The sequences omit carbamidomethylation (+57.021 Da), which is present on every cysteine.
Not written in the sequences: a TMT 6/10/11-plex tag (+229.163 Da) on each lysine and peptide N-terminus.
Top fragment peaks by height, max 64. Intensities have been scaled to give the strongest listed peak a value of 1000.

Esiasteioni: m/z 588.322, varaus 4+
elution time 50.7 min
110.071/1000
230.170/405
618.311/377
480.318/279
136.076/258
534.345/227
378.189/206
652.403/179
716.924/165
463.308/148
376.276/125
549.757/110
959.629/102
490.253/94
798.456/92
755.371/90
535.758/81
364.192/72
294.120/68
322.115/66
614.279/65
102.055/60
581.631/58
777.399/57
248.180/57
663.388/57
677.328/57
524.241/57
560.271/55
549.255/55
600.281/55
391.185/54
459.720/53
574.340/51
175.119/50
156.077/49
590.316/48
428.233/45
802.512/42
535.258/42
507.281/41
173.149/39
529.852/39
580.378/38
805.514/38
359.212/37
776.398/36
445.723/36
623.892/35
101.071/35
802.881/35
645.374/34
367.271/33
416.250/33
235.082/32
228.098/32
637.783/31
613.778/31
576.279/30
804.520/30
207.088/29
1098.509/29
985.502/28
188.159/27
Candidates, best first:
1. CVQ(deam)HYEGSTVPEKK (low)
Labelled peaks:
immonium E	102.055
immonium H	110.071
immonium Y	136.076
tag ion	230.170
y2++	367.271
y1+	376.276
b4++	378.189
b5++	459.720
y4++	480.318
b6++	524.241
y5++	529.852
y6++	580.378
a3+	590.316
b3+	618.311
y7++	623.892
b9-H2O++	637.783
y8++	652.403
y9++	716.924
b4+	755.371
y10++	798.456
y4+	959.629

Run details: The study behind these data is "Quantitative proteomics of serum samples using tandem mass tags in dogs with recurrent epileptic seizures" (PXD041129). The sample was sourced from Canis lupus. Conditions of this sample: material: serum. Peptides were generated by digestion with trypsin. MS/MS acquired on Q Exactive.